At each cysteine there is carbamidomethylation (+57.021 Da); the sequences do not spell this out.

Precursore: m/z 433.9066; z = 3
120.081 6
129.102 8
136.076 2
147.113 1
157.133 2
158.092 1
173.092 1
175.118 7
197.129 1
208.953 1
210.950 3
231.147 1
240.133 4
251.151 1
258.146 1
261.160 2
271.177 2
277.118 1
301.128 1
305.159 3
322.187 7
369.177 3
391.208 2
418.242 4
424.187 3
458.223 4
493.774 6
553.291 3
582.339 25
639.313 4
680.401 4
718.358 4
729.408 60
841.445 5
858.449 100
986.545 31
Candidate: LAEKEFFLFR
Confidence: secure, 99%
Modifications: none
Formula: C64H94N14O15
Calculated mass: 1298.7023 Da
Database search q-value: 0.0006
Neutral mass: 1298.698 Da
Fragment matches: 120.08 -> imm F, 157.13 -> a(2), 158.09 -> y(1)-NH3, 175.12 -> y(1), 240.13 -> internal-EK-H2O, 258.15 -> internal-EK, 261.16 -> internal-FL, 277.12 -> internal-EF, 305.16 -> y(2)-NH3, 322.19 -> y(2), 418.24 -> y(3)-NH3, 424.19 -> internal-EFF, 458.22 -> internal-AEKE, 493.77 -> y(7)++, 553.29 -> b(5)-H2O, 582.34 -> y(4), 729.41 -> y(5), 858.45 -> y(6), 986.55 -> y(7)

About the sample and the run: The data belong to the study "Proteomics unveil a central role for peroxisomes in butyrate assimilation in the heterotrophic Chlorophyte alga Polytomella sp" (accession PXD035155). The sample derives from Polytomella sp. SAG 198.80. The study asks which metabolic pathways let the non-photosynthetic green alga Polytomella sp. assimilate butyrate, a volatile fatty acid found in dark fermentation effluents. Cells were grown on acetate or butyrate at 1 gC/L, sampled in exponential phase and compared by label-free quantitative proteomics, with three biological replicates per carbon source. Recorded for this sample: strain: SAG 198.80; material: cells; medium: HBP medium with butyrate (1 gC/L); time: exponential growth phase. Digestion enzyme: trypsin. Spectrometer: Q Exactive HF.